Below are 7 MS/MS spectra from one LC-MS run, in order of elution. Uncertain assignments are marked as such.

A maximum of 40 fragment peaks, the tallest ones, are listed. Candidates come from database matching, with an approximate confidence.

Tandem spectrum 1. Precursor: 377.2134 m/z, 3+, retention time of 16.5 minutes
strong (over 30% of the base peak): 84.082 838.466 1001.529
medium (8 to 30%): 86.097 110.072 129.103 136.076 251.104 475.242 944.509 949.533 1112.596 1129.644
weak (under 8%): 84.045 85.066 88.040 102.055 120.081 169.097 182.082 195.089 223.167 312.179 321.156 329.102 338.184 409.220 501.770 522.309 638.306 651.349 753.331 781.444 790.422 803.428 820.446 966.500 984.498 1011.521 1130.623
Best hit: KGHREIARY (confident)
Formula: C49H80N18O13
Ion assignments: 84.082 (Imm-K-NH3) | 1001.529 (y8) | 136.076 (Imm-Y) | 110.072 (Imm-H) | 944.509 (y7) | 86.097 (Imm-L/I) | 984.498 (y8-NH3) | 338.184 (y2) | 182.082 (y1) | 651.349 (y5) | 522.309 (y4) | 409.220 (y3) | 102.055 (Imm-E) | 84.045 (Imm-E-H2O) | 790.422 (y6-NH3) | 321.156 (y2-NH3) | 169.097 (b2-NH3)

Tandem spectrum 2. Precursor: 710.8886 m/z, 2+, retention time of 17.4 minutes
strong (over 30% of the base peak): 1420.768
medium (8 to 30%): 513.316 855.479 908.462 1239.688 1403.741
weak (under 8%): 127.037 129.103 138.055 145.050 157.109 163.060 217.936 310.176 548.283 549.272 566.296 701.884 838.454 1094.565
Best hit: RLKDRADQQKY (fairly confident)
Formula: C60H101N21O19
Ion assignments: 1420.768 (prec) | 855.479 (b7) | 1239.688 (b10) | 908.462 (y7) | 513.316 (b4) | 566.296 (y4) | 838.454 (b7-NH3) | 549.272 (y4-NH3) | 548.283 (y4-H2O) | 701.884 (prec-H2O^2) | 310.176 (y2) | 1094.565 (b9-NH3)

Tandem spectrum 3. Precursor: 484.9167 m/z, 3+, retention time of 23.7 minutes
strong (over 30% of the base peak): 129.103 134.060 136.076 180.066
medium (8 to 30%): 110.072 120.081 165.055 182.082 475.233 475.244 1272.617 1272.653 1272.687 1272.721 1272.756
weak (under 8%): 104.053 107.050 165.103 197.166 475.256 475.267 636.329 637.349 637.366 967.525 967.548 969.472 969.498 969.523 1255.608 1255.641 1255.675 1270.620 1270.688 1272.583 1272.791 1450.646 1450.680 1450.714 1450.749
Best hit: KVFGSEDSKHRY (tentative)
Ion assignments: 136.076 (Imm-Y) | 110.072 (Imm-H) | 182.082 (y1) | 120.081 (Imm-F) | 475.244 (y3) | 636.329 (b11^2)

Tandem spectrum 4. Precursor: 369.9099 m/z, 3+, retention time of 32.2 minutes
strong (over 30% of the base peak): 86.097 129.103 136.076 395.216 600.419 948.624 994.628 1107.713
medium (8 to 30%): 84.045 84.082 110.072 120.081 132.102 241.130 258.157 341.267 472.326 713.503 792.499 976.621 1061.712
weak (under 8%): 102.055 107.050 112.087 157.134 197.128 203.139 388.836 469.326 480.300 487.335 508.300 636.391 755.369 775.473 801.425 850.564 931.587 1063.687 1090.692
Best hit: TRHLKRLAL (confident)
Formula: C49H90N18O11
Ion assignments: 86.097 (Imm-L/I) | 1107.713 (prec) | 600.419 (y5) | 395.216 (b3) | 948.624 (a8) | 132.102 (y1) | 84.082 (Imm-K-NH3) | 976.621 (b8) | 110.072 (Imm-H) | 258.157 (b2) | 713.503 (y6) | 472.326 (y4) | 241.130 (b2-NH3) | 792.499 (b6) | 480.300 (b8-NH3^2) | 112.087 (Imm-R-NH3) | 508.300 (b4) | 636.391 (b5) | 203.139 (y2) | 850.564 (y7) | 469.326 (int KRLA) | 775.473 (b6-NH3)

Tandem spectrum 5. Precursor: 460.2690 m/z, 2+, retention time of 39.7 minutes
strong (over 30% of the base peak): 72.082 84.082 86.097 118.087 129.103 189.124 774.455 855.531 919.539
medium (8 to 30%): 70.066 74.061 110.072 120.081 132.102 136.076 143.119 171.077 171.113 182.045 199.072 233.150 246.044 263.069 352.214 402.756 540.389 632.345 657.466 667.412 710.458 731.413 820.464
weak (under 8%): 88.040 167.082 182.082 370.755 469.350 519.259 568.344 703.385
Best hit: DM[+15.9949]KKIVAV (confident)
Formula: C40H74N10O12S
Ion assignments: 72.082 (Imm-V) | 189.124 (y2) | 86.097 (Imm-L/I) | 118.087 (y1) | 84.082 (Imm-K-NH3) | 731.413 (b6) | 171.113 (y2-H2O) | 667.412 (b6-CH4SO) | 199.072 (b2-CH4SO) | 657.466 (y6) | 263.069 (b2) | 632.345 (b5) | 402.756 (y7^2) | 469.350 (int KKIV) | 88.040 (a1) | 370.755 (y7-CH4SO^2) | 519.259 (b4) | 568.344 (b5-CH4SO)

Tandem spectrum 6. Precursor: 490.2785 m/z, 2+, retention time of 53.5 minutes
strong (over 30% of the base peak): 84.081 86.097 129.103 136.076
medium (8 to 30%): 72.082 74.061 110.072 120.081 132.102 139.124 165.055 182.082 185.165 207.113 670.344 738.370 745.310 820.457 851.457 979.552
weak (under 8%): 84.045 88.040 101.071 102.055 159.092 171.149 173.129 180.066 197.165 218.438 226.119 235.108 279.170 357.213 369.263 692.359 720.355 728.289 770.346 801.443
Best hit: KLDKESFL (confident)
Formula: C45H74N10O14
Ion assignments: 86.097 (Imm-L/I) | 84.081 (Imm-K-NH3) | 120.081 (Imm-F) | 132.102 (y1) | 979.552 (prec) | 738.370 (y6) | 851.457 (y7) | 84.045 (Imm-E-H2O) | 279.170 (y2) | 88.040 (Imm-D) | 720.355 (y6-H2O) | 357.213 (b3) | 102.055 (Imm-E)

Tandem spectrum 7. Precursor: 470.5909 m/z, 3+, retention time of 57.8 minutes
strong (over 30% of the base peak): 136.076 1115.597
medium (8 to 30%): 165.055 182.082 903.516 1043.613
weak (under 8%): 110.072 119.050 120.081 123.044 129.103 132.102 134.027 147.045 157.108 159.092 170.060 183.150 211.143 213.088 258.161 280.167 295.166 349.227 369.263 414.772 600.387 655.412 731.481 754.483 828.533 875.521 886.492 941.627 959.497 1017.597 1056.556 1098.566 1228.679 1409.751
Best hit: RLYIRSNPDLY (fairly confident)
Formula: C64H100N18O18
Ion assignments: 1115.597 (b9) | 136.076 (Imm-Y) | 182.082 (y1) | 903.516 (b7) | 1098.566 (b9-NH3) | 1228.679 (b10) | 1409.751 (prec) | 213.088 (int PD) | 875.521 (a7) | 886.492 (b7-NH3) | 295.166 (y2) | 959.497 (y8-H2O)

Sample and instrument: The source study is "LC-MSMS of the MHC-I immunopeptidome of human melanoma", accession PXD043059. Sample species: Homo sapiens. Experimental condition: extract: MHC class I immunoprecipitated peptides. The samples were not digested with a protease. Acquisition instrument: orbitrap.